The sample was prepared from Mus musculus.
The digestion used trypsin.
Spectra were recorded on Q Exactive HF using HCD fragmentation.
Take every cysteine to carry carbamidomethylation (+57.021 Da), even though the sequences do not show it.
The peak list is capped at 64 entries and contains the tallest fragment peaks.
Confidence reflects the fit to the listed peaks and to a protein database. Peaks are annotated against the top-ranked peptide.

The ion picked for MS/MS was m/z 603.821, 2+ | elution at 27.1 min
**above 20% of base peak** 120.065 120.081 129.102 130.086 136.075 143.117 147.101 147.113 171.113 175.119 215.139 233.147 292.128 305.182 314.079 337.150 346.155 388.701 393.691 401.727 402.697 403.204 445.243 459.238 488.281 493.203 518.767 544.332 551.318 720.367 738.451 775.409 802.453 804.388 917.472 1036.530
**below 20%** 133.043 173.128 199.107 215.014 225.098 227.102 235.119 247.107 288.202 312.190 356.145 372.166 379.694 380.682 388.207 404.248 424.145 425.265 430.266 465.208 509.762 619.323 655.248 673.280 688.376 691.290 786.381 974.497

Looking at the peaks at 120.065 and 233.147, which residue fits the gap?
Spacing 113.082 -> leucine or isoleucine (L/I), residue mass 113.084.

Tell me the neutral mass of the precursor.
Result 1205.627 Da; calc: (m/z − 1.00728) × 2.

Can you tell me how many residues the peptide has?
A total of 11 residues.

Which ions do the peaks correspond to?
y1 = 120.065, y2 = 233.147, y5 = 544.332, y9 = 1036.530, y9 2+ = 518.767, b2 = 171.113, b7 2+ = 380.682, b9 = 974.497, y2-H2O = 215.139, y9-H2O 2+ = 509.762, a2 = 143.117, int(PTL) = 312.190, int(PEE) = 356.145, int(EHPT) = 465.208, int(PEEH) = 493.203

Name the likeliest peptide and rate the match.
{"VAPEEHPTLLT": "very high"}

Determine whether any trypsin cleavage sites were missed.
None.

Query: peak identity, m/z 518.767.
The identity of the m/z 518.767 peak is y9 2+: the last 9 residues (PEEHPTLLT), charge 2+.

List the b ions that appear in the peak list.
b2, b7 and b9.

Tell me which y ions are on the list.
y1, y2, y5 and y9.